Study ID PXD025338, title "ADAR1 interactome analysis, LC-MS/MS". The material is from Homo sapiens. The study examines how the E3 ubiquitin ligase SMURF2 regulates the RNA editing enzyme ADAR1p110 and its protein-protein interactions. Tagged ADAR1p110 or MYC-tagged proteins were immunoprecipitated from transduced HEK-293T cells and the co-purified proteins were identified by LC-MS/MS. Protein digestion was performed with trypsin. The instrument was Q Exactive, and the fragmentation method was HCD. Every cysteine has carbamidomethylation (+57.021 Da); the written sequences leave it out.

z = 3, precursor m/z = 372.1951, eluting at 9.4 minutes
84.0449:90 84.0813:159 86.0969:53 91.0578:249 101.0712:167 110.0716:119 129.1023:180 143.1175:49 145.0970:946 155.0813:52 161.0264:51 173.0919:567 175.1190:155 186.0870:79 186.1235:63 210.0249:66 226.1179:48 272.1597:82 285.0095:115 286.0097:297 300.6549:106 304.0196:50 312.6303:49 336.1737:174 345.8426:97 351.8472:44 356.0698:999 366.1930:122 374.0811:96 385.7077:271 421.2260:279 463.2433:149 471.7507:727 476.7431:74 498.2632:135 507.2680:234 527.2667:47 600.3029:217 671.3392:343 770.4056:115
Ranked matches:
1. TATAVAHCKR 90%
Molecular formula: C45H79N17O14S
Monoisotopic mass: 1113.5713 Da
Intensity explained: 63%
Bonds covered: 8 of 9
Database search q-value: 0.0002
From protein: Small ribosomal subunit protein uS9 (RPS16, P62249)
Location: 18-27
Protein's organism: Homo sapiens
Neutral mass: 1113.563 Da
Order not fixed by the main ion series: C8-K9
Ions assigned:
84.0449 90 ?
84.0813 159 K-NH3 immonium
86.0969 53 ?
91.0578 249 ?
101.0712 167 ?
110.0716 119 H immonium
129.1023 180 ?
143.1175 49 ?
145.0970 946 a2
155.0813 52 b2-H2O
161.0264 51 ?
173.0919 567 b2
175.1190 155 y1
186.0870 79 ?
186.1235 63 ?
210.0249 66 ?
226.1179 48 ?
272.1597 82 internal TAV
285.0095 115 ?
286.0097 297 ?
300.6549 106 y4^2
304.0196 50 ?
312.6303 49 ?
336.1737 174 y5^2
345.8426 97 ?
351.8472 44 ?
356.0698 999 ?
366.1930 122 parent-H2O^3
374.0811 96 ?
385.7077 271 y6^2
421.2260 279 y7^2
463.2433 149 y3
471.7507 727 y8^2
476.7431 74 ?
498.2632 135 y9-H2O^2
507.2680 234 y9^2
527.2667 47 ?
600.3029 217 y4
671.3392 343 y5
770.4056 115 y6